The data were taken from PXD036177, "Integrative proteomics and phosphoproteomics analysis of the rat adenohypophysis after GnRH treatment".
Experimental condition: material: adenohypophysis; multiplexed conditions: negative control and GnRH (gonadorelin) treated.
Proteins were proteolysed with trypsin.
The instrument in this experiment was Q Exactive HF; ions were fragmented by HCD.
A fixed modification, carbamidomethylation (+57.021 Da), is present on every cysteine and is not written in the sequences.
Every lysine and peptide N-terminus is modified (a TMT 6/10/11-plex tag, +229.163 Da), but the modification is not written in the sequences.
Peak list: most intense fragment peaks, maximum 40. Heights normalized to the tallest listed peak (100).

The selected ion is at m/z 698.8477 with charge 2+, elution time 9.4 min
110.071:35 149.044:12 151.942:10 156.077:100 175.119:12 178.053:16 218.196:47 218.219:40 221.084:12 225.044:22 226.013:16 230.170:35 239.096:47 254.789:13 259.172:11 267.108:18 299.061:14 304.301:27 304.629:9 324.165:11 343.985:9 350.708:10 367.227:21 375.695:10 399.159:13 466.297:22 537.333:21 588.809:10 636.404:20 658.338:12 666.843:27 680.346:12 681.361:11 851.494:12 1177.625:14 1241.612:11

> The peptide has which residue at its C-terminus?
The residue is histidine (H).

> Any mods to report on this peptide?
Yes, modified as follows: oxidation on M7.

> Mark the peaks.
| m/z | ion |
|---|---|
| 156.077 | y1 +H |
| 399.159 | y3 +NE |
| 367.227 | b1 +H |
| 466.297 | b2 +V |
| 537.333 | b3 +A |
| 636.404 | b4 +V |
| 851.494 | b6 +TN |
| 1241.612 | b9 +M[Oxidation]NE |
| 267.108 | y2-H2O |
| 666.843 | precursor-CH4SO²⁺ |
| 110.071 | imm(H) |
| 230.170 | cleaved tag |

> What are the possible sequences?
1. HVAVTNM[Oxidation]NEH: 99%